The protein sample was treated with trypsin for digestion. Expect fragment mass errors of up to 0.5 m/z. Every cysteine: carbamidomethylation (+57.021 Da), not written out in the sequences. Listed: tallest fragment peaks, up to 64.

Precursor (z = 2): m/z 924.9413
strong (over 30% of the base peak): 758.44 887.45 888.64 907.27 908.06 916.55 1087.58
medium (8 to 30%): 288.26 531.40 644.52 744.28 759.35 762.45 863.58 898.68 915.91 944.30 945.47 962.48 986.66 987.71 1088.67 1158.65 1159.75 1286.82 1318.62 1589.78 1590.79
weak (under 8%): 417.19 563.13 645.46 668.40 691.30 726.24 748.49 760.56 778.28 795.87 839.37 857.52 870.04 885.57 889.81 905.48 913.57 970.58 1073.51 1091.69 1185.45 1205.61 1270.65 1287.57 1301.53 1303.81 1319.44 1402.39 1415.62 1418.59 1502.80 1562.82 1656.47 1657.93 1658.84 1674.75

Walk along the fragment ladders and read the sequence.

Neutral precursor mass: 1847.868 Da, from m/z 924.9413 at charge 2+.

With water plus a proton (19.018) as the starting point, the y ladder from the C-terminus reads:
y2 288.26: +269.24 = tentatively L/I + R, order unknown
y3 417.19: +128.93 = E
y4 531.40: +114.21 = N
y5 644.52: +113.12 = L/I
y6 758.44: +113.92 = N
y7 887.45: +129.01 = E
y8 986.66: +99.21 = V
y9 1087.58: +100.92 = T
y10 1158.65: +71.07 = A
y11 1286.82: +128.17 = K/Q
y13 1502.80: +215.98 = tentatively D + T, or E + S, order unknown
y14 1589.78: +86.98 = S
What is left from the last y ion to MH+: 259.10 = tentatively C(+57.02) + V, or K/Q + M, order unknown

b ions, from the N-terminus, starting at a proton (1.007):
b(n) 563.13: +562.12 = a stretch that the mass alone does not identify
b(n) 691.30: +128.17 = K/Q
b(n) 762.45: +71.15 = A
b(n) 863.58: +101.13 = T
b(n) 962.48: +98.90 = V
b(n) 1091.69: +129.21 = E
b(n) 1205.61: +113.92 = N
b(n) 1318.62: +113.01 = L/I
b(n) 1674.75: +356.13 = a stretch that the mass alone does not identify
(MH+ - H2O) less the final b ion: 156.11 = R

Across the two ladders, b 1674.75 to the complement of y 288.26: 113.13 = L/I

Sequence with mass gaps: [259.10 Da]S[215.98 Da](K/Q)ATVENLNELR. I and L are not distinguished.

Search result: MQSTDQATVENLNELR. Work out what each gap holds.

259.10 = MQ (calculated 259.099)
215.98 = TD (calculated 216.075)
The whole peptide comes to 1847.868 Da, against 1847.868 measured.

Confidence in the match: 0.99
Assignments: {"y2": 288.26, "y3": 417.19, "y4": 531.40, "y5": 644.52, "y6": 758.44, "y7": 887.45, "y8": 986.66, "y9": 1087.58, "y10": 1158.65, "y11": 1286.82, "y13": 1502.80, "y14": 1589.78, "b5": 563.13, "b6": 691.30, "b7": 762.45, "b8": 863.58, "b9": 962.48, "b10": 1091.69, "b11": 1205.61, "b12": 1318.62, "b15": 1674.75, "b7-H2O": 744.28, "b10-H2O": 1073.51, "b12-NH3": 1301.53, "b13-NH3": 1415.62, "b15-NH3": 1657.93, "p-H2O++": 915.91, "y5 isotope": 645.46, "y6 isotope": 759.35, "y7 isotope": 888.64, "y8 isotope": 987.71, "y9 isotope": 1088.67, "y10 isotope": 1159.75, "b12 isotope": 1319.44, "y14 isotope": 1590.79, "b15-NH3 isotope": 1658.84}